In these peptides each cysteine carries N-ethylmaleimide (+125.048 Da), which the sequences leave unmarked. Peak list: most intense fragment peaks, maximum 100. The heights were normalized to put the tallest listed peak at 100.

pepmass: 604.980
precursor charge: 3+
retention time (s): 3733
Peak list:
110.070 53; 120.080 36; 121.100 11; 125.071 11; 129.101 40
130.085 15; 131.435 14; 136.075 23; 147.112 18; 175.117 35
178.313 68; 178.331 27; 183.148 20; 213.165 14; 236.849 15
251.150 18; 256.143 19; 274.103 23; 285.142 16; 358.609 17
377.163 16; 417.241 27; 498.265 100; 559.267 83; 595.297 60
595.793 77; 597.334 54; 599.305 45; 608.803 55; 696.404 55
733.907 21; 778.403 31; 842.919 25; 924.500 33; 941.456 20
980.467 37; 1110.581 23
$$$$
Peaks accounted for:
110.07: imm H
120.08: imm F
175.12: y1
251.15: LH internal
417.24: y7^2
498.27: y4
559.27: b9^2
597.33: y5
599.31: precursor-NH3^3
608.80: b10^2
696.40: y6
778.40: y13^2
842.92: y14^2
980.47: b8
Rank 1: KEEEFGFLHVVPPQ[Deamidated]R
Reliability: 95%
Modifications: deamidation on Q14
Formula: C84H125N21O24
Calculated monoisotopic mass: 1811.9206 Da
Matched intensity: 52%
Backbone bonds with an ion: 7 of 14
Order not shown by the fragments: E3-L8, P12-Q14

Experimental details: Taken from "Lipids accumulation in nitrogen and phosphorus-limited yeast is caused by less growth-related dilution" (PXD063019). Species listed for the study: Yarrowia lipolytica and Rhodotorula toruloides. Experimental condition: strain: IFO0880; material: cells; method: label-free data-dependent acquisition, Orbitrap Fusion Lumos. Proteins were proteolysed with trypsin. The experiment used HCD for fragmentation.